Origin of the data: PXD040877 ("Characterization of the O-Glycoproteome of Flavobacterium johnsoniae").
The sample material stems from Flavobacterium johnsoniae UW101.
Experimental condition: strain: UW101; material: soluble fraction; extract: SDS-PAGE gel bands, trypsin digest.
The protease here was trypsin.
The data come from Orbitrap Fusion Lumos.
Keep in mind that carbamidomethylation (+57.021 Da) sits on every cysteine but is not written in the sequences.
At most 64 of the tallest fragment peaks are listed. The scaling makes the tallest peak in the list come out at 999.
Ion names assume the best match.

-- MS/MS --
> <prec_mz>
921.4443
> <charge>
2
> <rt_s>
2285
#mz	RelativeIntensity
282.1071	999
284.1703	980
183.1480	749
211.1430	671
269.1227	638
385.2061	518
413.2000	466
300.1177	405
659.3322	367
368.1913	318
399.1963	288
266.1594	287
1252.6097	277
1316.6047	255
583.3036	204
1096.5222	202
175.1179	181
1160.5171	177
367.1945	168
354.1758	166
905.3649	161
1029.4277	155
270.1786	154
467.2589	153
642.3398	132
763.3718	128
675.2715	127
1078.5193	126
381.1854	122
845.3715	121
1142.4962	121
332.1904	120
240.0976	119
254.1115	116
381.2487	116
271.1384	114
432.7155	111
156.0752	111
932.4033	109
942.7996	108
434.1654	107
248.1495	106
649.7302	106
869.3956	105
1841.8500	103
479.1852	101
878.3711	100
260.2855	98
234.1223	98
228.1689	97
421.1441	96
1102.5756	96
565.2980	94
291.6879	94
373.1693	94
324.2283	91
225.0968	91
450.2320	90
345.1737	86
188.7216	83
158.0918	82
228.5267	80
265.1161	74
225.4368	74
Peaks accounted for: b3-18 = 282.11; y2 = 284.17; a4 = 385.21; b4 = 413.20; b3 = 300.12; y3 = 399.20; y2-18 = 266.16; y12-64 = 1252.61; y12 = 1316.60; b6 = 583.30; y10-64 = 1096.52; y10 = 1160.52; y9-18 = 1029.43; int. IGV = 270.18; y14-17^2 = 763.37; y5 = 675.27; y3-18 = 381.19; y7 = 845.37; y10-18 = 1142.50; int. PIIG = 381.25; y8 = 932.40; b6-18 = 565.30; int. IDSG = 373.17; int. PII = 324.23
Candidate: DSPIIGVIDSGIM(ox)EN(deam)HK
ID confidence: near certain
Molecular formula: C78H128N20O29S
Theoretical neutral mass: 1840.8877 Da
Matched intensity: 50%
Bonds covered: 10 of 16
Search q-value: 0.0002
Protein's organism: Flavobacterium johnsoniae
Observed mass: 1840.874 Da